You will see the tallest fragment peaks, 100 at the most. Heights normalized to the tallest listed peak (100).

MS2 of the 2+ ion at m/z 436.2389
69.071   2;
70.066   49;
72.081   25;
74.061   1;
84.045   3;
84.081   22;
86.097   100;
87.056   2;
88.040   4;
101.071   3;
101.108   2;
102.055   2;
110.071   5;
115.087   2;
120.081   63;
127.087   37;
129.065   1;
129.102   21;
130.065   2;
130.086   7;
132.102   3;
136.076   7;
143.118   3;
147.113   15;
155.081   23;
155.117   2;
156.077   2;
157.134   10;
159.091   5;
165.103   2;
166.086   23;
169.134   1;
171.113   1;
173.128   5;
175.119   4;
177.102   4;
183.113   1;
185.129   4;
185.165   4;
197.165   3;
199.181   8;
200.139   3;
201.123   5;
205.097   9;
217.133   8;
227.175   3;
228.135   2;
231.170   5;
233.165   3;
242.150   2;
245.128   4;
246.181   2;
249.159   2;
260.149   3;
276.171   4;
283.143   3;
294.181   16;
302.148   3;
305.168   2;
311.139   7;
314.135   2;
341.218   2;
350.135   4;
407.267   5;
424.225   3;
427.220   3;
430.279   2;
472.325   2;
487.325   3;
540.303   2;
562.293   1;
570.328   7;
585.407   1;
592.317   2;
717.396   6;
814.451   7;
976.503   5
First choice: GPFYIFK (prob. 99%)
Molecular formula: C46H62N8O9; Theoretical neutral mass: 870.4640 Da; Cleavages seen: 6 of 6; Protein match: Neuroglian (NEMVEDRAFT_v1g240518, A7RT95); Location: 511-517; Neutral mass: 870.463 Da; Peptide ends: one end was not made by the enzyme
Peaks accounted for: 147.113 y1 +K; 294.181 y2 +F; 407.267 y3 +I; 570.328 y4 +Y; 717.396 y5 +F; 814.451 y6 +P; 155.081 b2 +GP; 302.148 b3 +F; 129.102 y1-H2O; 130.086 y1-NH3; 276.171 y2-H2O; 127.087 a2; 217.133 PF-CO internal; 245.128 PF internal; 283.143 FY-CO internal; 311.139 FY internal; 424.225 FYI internal; 70.066 Imm-P; 84.081 Imm-K-NH3; 86.097 Imm-L/I; 101.108 Imm-K; 120.081 Imm-F; 136.076 Imm-Y

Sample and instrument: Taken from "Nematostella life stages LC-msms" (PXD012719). Organism of origin: Nematostella vectensis. Enzyme: trypsin. The peptides were measured on Q Exactive. Peaks come from MaxQuant's processed lists, in which most multiply charged fragments are given as 1+.